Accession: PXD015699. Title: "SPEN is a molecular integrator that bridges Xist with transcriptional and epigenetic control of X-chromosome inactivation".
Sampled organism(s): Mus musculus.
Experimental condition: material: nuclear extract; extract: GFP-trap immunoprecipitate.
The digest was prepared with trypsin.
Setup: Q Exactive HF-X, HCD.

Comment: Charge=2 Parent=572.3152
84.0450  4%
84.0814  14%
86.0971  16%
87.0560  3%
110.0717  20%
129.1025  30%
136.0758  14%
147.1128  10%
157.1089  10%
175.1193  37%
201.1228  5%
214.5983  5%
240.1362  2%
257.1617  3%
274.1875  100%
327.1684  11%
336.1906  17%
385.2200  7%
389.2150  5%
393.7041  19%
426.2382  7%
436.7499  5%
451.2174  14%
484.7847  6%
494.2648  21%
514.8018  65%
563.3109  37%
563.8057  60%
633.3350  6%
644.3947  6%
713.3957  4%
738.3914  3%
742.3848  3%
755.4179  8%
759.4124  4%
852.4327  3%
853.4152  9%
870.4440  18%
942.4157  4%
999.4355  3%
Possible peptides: {"DIRDVRDVR": "99%"}
Theoretical neutral mass: 1142.6156 Da | Precursor error: +0.2 ppm | Matched intensity: 64% | Bond coverage: 5 of 8 | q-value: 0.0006 | Organism: Mus musculus | Order taken from the database: I2-R3, D4-R6
Annotation:
- immonium L/I, 86.0971
- y1-H2O, 157.1089
- y1, 175.1193
- a2, 201.1228
- y2-NH3, 257.1617
- y2, 274.1875
- b3, 385.2200
- y3, 389.2150
- y8(2+), 514.8018
- parent-H2O(2+), 563.3109
- parent-NH3(2+), 563.8057
- b6-NH3, 738.3914
- y6-NH3, 742.3848
- b6, 755.4179
- y6, 759.4124
- b7-H2O, 852.4327
- b7-NH3, 853.4152
- b7, 870.4440